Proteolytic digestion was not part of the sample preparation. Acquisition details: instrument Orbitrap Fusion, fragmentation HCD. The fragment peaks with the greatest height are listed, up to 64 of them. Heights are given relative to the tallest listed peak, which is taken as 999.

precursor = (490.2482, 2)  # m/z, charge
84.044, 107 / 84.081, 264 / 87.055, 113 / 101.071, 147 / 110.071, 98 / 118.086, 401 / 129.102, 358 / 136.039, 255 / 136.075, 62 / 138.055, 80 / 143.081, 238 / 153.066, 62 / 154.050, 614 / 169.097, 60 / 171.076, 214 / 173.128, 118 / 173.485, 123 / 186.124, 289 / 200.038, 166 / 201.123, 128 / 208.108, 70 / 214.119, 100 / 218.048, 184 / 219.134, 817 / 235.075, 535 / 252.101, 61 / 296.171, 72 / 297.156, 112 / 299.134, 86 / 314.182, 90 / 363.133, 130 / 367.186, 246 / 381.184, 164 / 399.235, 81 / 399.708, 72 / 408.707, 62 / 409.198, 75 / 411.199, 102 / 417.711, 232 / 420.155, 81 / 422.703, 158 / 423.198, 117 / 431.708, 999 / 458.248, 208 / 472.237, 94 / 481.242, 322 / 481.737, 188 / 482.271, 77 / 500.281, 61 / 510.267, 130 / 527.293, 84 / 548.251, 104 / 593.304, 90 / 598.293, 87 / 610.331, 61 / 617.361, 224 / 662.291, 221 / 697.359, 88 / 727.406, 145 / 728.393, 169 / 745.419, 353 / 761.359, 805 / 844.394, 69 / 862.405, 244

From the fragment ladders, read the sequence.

The precursor at m/z 490.2482, charge 2+, has a neutral mass of 978.482 Da.

The y ions, taken from the C-terminus, build up from water plus a proton (19.018):
y1 118.086: +99.068 = V
y2 219.134: +101.048 = T
y? 617.361: +398.227 = a gap that this step does not resolve
y? 745.419: +128.058 = Q
MH+ - last y ion: 234.07 = a gap consistent with M(+15.99) + S

With a proton (1.007) as the starting point, the b ladder from the N-terminus reads:
b2 235.075: +234.068 = a gap consistent with C + M, or M(+15.99) + S
b3 363.133: +128.058 = Q
b4 420.155: +57.022 = G
b5 548.251: +128.096 = K
b6 662.291: +114.040 = N
b7 761.359: +99.068 = V
b8 862.405: +101.046 = T
Gap from the last b ion to MH+ - H2O: 99.07 = V

These steps get as far as <234.068>QGKNVTV, leaving the gaps open.

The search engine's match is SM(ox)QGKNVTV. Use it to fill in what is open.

The gap of 234.068 is SM(ox), calculated 234.067.
Total: 978.480 Da calculated, 978.482 Da from the precursor.

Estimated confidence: 99%
Annotation:
84.044 → imm Q-NH3
84.081 → imm K-NH3
87.055 → imm N
101.071 → imm Q
118.086 → y_1
171.076 → b_2-CH4SO
186.124 → internal GK
201.123 → y_2-H2O
214.119 → internal NV
219.134 → y_2
235.075 → b_2
299.134 → b_3-CH4SO
314.182 → internal QGK
363.133 → b_3
381.184 → b_7++
399.235 → internal GKNV
420.155 → b_4
422.703 → b_8-H2O++
423.198 → b_8-NH3++
431.708 → b_8++
458.248 → prec-CH4SO++
481.242 → prec-H2O++
481.737 → prec-NH3++
548.251 → b_5
598.293 → b_6-CH4SO
617.361 → y_6
662.291 → b_6
697.359 → b_7-CH4SO
727.406 → y_7-H2O
728.393 → y_7-NH3
745.419 → y_7
761.359 → b_7
844.394 → b_8-H2O
862.405 → b_8